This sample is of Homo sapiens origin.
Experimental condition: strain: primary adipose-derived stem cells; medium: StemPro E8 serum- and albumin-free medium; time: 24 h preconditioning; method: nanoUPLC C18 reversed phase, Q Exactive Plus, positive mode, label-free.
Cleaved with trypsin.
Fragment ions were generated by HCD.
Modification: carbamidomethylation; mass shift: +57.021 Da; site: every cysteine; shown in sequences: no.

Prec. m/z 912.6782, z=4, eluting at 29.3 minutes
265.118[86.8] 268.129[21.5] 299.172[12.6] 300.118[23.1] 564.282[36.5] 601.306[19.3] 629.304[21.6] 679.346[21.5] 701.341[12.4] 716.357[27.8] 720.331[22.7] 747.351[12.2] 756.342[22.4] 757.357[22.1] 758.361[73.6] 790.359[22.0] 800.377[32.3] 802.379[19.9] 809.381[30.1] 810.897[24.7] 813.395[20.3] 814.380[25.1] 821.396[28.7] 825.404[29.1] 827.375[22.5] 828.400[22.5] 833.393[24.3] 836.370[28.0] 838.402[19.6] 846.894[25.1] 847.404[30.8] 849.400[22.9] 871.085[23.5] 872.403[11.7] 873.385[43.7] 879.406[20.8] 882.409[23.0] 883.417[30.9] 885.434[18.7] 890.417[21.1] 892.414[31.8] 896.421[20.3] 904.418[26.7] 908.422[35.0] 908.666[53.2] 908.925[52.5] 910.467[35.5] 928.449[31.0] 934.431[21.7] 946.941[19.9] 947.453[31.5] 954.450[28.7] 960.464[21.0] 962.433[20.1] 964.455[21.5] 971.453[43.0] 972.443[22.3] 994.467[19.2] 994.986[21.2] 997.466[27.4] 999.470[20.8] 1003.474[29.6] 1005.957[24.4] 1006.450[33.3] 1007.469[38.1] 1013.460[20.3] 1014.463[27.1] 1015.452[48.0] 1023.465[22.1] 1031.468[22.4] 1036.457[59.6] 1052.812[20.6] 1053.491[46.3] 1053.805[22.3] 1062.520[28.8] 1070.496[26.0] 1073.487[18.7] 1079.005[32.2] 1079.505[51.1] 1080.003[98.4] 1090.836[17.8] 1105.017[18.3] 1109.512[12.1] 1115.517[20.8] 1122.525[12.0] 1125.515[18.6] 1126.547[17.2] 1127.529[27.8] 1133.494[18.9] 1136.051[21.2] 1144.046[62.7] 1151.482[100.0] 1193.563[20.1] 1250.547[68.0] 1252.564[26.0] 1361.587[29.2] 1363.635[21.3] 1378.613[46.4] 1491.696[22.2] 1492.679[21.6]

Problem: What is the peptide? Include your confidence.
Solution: TYLNHCELHRDACLTGSKIQVDYDGHCKEK
How sure: confident, 99%

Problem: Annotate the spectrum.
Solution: {"265.118": "b2", "564.282": "y4", "629.304": "b5", "701.341": "y5", "720.331": "b11++", "757.357": "b19+++", "758.361": "y6", "873.385": "y7", "882.409": "y15++", "892.414": "b14++", "908.422": "precursor-NH3++++", "908.666": "precursor-NH3++++ isotope", "934.431": "b15-NH3++", "962.433": "b16-H2O++", "971.453": "b16++", "1003.474": "a8", "1005.957": "b17-H2O++", "1006.450": "b17-NH3++", "1013.460": "b8-H2O", "1031.468": "b8", "1036.457": "y8", "1052.812": "y26+++", "1070.496": "b18-NH3++", "1079.005": "b18++", "1079.505": "b18++ isotope", "1080.003": "b18++ 2nd isotope", "1090.836": "y27+++", "1105.017": "y19++", "1126.547": "b19-H2O++", "1151.482": "y9", "1250.547": "y10", "1361.587": "y11-NH3", "1378.613": "y11", "1491.696": "y12", "1492.679": "b12-H2O"}

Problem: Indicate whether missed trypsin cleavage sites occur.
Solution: Yes, 3; the enzyme did not cut after R10, K18 and K28.